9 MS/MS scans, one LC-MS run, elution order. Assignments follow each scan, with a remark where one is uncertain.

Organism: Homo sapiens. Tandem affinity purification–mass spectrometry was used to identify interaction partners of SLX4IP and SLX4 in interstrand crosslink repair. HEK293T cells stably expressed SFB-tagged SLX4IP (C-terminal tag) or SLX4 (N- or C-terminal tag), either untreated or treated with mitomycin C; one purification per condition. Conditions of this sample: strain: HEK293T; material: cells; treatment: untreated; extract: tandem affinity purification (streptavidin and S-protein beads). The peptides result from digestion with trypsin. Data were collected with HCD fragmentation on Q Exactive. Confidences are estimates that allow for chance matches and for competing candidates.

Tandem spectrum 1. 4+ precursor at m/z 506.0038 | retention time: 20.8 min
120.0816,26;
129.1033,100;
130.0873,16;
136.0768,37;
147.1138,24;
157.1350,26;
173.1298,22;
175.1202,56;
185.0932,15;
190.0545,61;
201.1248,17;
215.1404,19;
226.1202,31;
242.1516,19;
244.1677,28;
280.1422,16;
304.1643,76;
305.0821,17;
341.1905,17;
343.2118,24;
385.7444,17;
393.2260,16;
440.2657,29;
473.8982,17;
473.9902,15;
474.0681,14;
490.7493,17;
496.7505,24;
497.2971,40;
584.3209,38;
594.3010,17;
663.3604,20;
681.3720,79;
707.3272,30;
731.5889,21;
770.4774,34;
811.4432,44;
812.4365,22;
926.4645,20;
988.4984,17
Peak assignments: 175.1202 = y1+; 190.0545 = b1+; 305.0821 = b2+; 341.1905 = y7++; 343.2118 = y3+; 440.2657 = y4+; 584.3209 = y6+; 663.3604 = y7-H2O+; 681.3720 = y7+
Proposed sequence: (+42.01)-M(+15.99)DPGKDKEGVPQPSGPPAR
Conf.: 90%
Error: +8.7 ppm
Protein: DNA excision repair protein ERCC-1 (ERCC1, P07992)
Protein positions: 1-19
Taxon: Homo sapiens

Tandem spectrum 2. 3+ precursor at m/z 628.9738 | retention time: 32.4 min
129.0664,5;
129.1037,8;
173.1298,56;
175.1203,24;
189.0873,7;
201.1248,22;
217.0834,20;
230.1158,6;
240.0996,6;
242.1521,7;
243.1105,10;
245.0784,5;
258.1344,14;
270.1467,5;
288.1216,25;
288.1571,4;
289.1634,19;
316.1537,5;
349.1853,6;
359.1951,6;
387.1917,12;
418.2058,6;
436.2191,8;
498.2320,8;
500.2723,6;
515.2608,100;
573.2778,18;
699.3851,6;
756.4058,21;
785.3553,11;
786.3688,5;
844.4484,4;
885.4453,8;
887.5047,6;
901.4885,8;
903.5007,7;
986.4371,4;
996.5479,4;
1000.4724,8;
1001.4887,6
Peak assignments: 129.0664 = internal GA; 175.1203 = y1+; 189.0873 = a2+; 217.0834 = b2+; 242.1521 = internal LQ; 245.0784 = internal ED; 258.1344 = y4++; 288.1216 = b3+; 289.1634 = y2+; 359.1951 = a4+; 387.1917 = b4+; 418.2058 = y3+; 498.2320 = y4-NH3+; 500.2723 = b5+; 515.2608 = y4+; 699.3851 = y6+; 756.4058 = y7+; 885.4453 = b8+; 1000.4724 = b9+
Proposed sequence: SEAVLQQEDEGALPENR
Conf.: 99%
Error: +7.1 ppm
Protein: Structure-specific endonuclease subunit SLX4 (SLX4, Q8IY92)
Protein positions: 1210-1226
Taxon: Homo sapiens

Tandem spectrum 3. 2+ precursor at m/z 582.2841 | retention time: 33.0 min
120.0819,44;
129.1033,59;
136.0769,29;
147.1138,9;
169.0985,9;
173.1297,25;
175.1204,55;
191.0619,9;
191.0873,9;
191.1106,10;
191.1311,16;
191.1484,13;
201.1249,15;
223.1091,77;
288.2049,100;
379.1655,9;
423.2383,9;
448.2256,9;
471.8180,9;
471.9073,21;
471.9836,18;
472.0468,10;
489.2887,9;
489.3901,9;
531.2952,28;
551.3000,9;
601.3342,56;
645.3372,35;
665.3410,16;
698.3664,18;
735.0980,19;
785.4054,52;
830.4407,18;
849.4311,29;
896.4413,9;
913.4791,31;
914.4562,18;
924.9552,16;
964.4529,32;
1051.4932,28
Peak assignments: 120.0819 = imm F; 136.0769 = imm Y; 175.1204 = y1+; 223.1091 = a2+; 379.1655 = b3+; 423.2383 = y3+; 448.2256 = y7-H2O++; 551.3000 = y4+; 698.3664 = y5+; 785.4054 = y6+; 896.4413 = y7-NH3+
Proposed sequence: SYQSFQTFR
Conf.: 90%
Error: +11.1 ppm
Protein: General transcription factor 3C polypeptide 1 (GTF3C1, Q12789)
Protein positions: 1446-1454
Taxon: Homo sapiens
Probable second peptide in the scan: LSDGFNGADLR, 2+, precursor 582.79. Ions: 201.1249 = b2+; 288.2049 = y2+; 531.2952 = y5+; 645.3372 = y6+; 849.4311 = y8+; 964.4529 = y9+; 1051.4932 = y10+

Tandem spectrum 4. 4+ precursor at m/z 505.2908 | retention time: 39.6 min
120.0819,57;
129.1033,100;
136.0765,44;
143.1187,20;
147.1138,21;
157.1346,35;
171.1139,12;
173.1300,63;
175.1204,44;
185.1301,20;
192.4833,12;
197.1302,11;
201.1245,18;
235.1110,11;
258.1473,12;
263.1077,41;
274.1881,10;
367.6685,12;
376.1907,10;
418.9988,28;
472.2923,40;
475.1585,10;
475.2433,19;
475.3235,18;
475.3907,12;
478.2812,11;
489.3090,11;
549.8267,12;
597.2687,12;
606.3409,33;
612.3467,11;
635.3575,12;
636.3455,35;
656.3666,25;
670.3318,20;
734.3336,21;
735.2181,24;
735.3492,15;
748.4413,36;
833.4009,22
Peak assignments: 120.0819 = imm F; 157.1346 = a2+; 175.1204 = y1+; 185.1301 = b2+; 258.1473 = internal SLG; 367.6685 = y6++; 597.2687 = y5+; 670.3318 = y6-CH4SO+; 734.3336 = y6+; 833.4009 = y7+
Proposed sequence: LASLGLKFNKIVHSSM(+15.99)TR
Conf.: 90%
Error: +9.8 ppm
Protein: Serine/threonine-protein phosphatase PGAM5, mitochondrial (PGAM5, Q96HS1)
Protein positions: 135-152
Taxon: Homo sapiens

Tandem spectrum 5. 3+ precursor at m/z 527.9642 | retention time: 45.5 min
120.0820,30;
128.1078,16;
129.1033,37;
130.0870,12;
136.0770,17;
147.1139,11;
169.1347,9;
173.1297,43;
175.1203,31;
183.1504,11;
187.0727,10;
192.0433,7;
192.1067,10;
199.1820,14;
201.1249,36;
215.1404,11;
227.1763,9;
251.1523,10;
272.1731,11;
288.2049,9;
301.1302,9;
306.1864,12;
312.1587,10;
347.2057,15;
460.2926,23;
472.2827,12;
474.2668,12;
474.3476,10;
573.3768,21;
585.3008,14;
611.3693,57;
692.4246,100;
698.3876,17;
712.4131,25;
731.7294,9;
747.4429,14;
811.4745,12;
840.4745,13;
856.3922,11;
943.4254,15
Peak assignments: 175.1203 = y1+; 187.0727 = b2+; 272.1731 = y2+; 306.1864 = y6++; 611.3693 = y6+; 712.4131 = y7+; 840.4745 = y8+
Proposed sequence: ADLESLLQTPGGKPR
Conf.: 90%
Error: +11.7 ppm
Protein: Condensin-2 complex subunit G2 (NCAPG2, Q86XI2)
Protein positions: 797-811
Taxon: Homo sapiens

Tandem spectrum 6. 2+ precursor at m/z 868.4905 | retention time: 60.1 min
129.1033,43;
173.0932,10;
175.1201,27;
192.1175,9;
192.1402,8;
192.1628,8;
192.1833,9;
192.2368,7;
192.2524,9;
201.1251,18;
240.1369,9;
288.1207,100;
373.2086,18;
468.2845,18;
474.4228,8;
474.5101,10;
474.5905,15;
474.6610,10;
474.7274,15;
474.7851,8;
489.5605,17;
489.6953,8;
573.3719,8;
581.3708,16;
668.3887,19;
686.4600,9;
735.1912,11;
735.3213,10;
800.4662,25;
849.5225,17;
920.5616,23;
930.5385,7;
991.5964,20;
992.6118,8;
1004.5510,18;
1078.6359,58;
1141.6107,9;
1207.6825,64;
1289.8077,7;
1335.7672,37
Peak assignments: 173.0932 = b2+; 175.1201 = y1+; 288.1207 = b3+; 573.3719 = y5+; 668.3887 = y12++; 686.4600 = y6+; 849.5225 = y7+; 920.5616 = y8+; 991.5964 = y9+; 1078.6359 = y10+; 1207.6825 = y11+; 1335.7672 = y12+
Proposed sequence: TADIKESAAYLALLTR
Conf.: 99%
Error: +8.5 ppm
Protein: Structure-specific endonuclease subunit MUS81 (MUS81, Q96NY9)
Protein positions: 402-417
Taxon: Homo sapiens

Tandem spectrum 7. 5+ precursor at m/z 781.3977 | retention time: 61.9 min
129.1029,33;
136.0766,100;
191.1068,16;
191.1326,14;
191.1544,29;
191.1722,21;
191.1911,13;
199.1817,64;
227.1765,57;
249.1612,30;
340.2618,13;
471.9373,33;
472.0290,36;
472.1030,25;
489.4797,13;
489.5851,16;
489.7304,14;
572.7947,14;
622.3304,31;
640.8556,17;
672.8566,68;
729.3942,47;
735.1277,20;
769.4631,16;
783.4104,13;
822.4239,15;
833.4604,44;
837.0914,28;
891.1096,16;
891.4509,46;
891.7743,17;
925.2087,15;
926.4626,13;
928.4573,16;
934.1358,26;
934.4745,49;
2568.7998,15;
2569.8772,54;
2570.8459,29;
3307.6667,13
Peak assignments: 129.1029 = y1-H2O+; 136.0766 = imm Y; 199.1817 = a2+; 227.1765 = b2+; 340.2618 = b3+; 572.7947 = y10++; 622.3304 = y11++; 640.8556 = y12-CH4SO++; 672.8566 = y12++; 729.3942 = y13++; 769.4631 = y7-CH4SO+; 833.4604 = y7+; 891.1096 = y23+++; 891.4509 = y23+++ isotope
Proposed sequence: LILYNDGDSLQYIERDGTESYLTVSSHPNSLM(+15.99)KK
Conf.: 60%
Alternative assignments: anything else (prob. 40%)

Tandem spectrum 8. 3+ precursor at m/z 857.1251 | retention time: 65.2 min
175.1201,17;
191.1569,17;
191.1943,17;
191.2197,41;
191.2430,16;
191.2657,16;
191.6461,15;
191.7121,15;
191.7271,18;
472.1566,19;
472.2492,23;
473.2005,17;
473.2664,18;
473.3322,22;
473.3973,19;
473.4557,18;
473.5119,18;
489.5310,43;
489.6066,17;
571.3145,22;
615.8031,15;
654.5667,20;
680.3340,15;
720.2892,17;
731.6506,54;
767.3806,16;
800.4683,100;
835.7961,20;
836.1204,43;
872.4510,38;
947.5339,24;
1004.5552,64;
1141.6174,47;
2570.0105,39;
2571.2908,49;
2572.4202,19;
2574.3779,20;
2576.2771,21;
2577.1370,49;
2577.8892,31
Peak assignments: 175.1201 = y1+; 571.3145 = y11++; 615.8031 = b11++; 800.4683 = y8+; 947.5339 = y9+; 1004.5552 = y10+; 1141.6174 = y11+
Proposed sequence: TSGRGPWEM(+15.99)VLVVHGFPSSVAALR
Conf.: 90%
Error: +10.3 ppm
Protein: Structure-specific endonuclease subunit SLX1 (SLX1A, Q9BQ83)
Protein positions: 57-80
Taxon: Homo sapiens

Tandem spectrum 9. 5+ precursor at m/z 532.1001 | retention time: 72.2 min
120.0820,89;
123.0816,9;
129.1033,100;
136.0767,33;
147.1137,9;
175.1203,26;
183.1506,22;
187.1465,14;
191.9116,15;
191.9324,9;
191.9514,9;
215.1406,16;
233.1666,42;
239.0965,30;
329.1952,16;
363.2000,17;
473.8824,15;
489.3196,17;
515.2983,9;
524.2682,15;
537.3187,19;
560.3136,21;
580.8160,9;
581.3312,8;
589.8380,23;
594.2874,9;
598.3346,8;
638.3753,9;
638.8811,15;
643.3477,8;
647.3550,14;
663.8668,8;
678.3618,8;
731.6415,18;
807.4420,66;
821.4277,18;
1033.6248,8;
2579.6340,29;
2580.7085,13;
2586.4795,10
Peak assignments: 120.0820 = imm F; 136.0767 = imm Y; 175.1203 = y1+; 363.2000 = y3+; 560.3136 = y10++; 638.3753 = b10++; 807.4420 = b6+; 1033.6248 = b8+
Proposed sequence: YYKRPVLLIEFDPSKPFSLTSR
Conf.: 90%
Error: +8.1 ppm
Protein: DNA repair endonuclease XPF (ERCC4, Q92889)
Protein positions: 751-772
Taxon: Homo sapiens